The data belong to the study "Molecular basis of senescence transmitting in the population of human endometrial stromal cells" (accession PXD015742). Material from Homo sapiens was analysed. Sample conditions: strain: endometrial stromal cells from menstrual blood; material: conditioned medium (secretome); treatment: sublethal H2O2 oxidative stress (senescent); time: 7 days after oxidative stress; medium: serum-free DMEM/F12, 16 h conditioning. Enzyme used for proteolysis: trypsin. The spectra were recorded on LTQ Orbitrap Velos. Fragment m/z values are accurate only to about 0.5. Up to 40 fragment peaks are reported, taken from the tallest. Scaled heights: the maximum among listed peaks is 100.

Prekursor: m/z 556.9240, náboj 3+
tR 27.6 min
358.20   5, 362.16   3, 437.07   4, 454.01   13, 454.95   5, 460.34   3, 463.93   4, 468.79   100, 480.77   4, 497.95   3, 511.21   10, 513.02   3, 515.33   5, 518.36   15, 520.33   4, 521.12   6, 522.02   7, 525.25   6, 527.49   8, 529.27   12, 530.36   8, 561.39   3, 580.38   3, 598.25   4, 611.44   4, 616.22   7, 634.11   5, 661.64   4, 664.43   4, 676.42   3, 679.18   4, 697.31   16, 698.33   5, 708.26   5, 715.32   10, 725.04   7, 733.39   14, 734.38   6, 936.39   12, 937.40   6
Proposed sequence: SDGSTVSVPMM(ox)AQTNK
Confidence: 0.80
Other contenders: SDGSTVSVPM(ox)MAQTNK 0.10
Peak labels for the leading candidate:
  362.16 y3
  561.39 y5
  708.26 y6
  936.39 y8
  468.79 y8^2+
  518.36 y9^2+
  611.44 y11^2+
  634.11 b7
  733.39 b8
  529.27 b6-H2O
  616.22 b7-H2O
  715.32 b8-H2O
  734.38 b8 M+1
  937.40 y8 M+1